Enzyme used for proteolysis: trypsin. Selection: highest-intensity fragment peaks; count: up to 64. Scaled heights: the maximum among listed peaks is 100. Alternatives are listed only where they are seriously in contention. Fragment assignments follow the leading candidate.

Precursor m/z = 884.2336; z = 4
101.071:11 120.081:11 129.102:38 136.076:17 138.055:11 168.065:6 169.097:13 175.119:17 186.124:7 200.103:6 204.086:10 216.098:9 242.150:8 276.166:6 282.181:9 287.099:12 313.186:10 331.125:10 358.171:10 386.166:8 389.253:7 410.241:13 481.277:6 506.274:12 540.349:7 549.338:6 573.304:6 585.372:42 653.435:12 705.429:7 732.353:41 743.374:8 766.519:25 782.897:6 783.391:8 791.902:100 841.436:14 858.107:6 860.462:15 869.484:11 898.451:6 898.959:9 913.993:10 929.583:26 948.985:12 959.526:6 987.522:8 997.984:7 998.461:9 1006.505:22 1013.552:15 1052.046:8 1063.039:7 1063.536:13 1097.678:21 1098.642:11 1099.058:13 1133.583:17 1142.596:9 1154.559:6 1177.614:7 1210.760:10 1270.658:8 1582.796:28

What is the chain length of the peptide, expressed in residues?
Peptide length = 32 residues.

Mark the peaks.
y1 +R (175.119); y2 +T (276.166); y3 +L (389.253); y5 +PV (585.372); y9 (1013.552); y10 +E (1142.596); y11 +Q (1270.658); y13^2 +SQ (743.374); y14 +P (1582.796); y14^2 (791.902); y15^2 +V (841.436); y16^2 +N (898.451); y17^2 +T (948.985); y18^2 +D (1006.505); y19^2 +L (1063.039); b5 (540.349); b6 +L (653.435); b7 +I (766.519); b8 +Y (929.583); b10 +PA (1097.678); b10^2 (549.338); b11 +L (1210.760); b13^2 +QA (705.429); y3-H2O^2 (186.124); y14-H2O^2 (782.897); y14-NH3^2 (783.391); y18-NH3^2 (997.984); int(PA) (169.097); int(QA) (200.103); int(TN) (216.098); int(LQ) (242.150); int(PAL) (282.181); int(QAL) (313.186); int(DTN) (331.125); int(PALQ) (410.241); int(PALQA) (481.277); immonium Q (101.071); immonium F (120.081); immonium Y (136.076); y16^2+i (898.959); y19^2+i (1063.536)

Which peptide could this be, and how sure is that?
1. LKVQALIYPALQALDTNVPSQQEGSHFPVLTR (prob. 99%)
Likely also present: GDNVYEFHLEFLDLVKPEPAYR (3+), giving b3 (287.099); b4 (386.166); y4 (506.274); y7 (860.462); y8 (959.526)